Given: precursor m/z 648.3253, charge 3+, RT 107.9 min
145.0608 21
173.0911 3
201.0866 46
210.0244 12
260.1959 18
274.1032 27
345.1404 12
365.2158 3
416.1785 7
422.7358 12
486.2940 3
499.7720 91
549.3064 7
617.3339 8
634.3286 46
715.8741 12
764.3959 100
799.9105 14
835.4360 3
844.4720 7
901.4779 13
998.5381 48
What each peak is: 260.1959 is y(2), 486.2940 is y(4), 617.3339 is y(5), 715.8741 is y(12)^2+, 764.3959 is y(13)^2+, 799.9105 is y(14)^2+, 835.4360 is y(15)^2+, 145.0608 is b(2), 274.1032 is b(3), 345.1404 is b(4), 416.1785 is b(5), 173.0911 is internal-EA-28, 201.0866 is internal-EA
Match: SGEAAPPKMDKVDMPELK
Confidence: probable, 90%
Precursor error: +0.0 ppm
Share of listed intensity explained: 53%
Bond coverage: 8 of 17
From protein: DNA topoisomerase 1 (topA, Q88KZ9)
Neutral mass: 1941.954 Da

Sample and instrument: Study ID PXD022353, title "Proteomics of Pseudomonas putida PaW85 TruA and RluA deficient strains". The sample was sourced from Pseudomonas putida KT2440. Sample details: strain: PaW85 (KT2440 isogenic); material: whole cells; genotype: wild type; medium: M9 glucose + casamino acids; time: mid-log phase. Digestion enzyme: trypsin. Analysis was carried out on LTQ Orbitrap XL.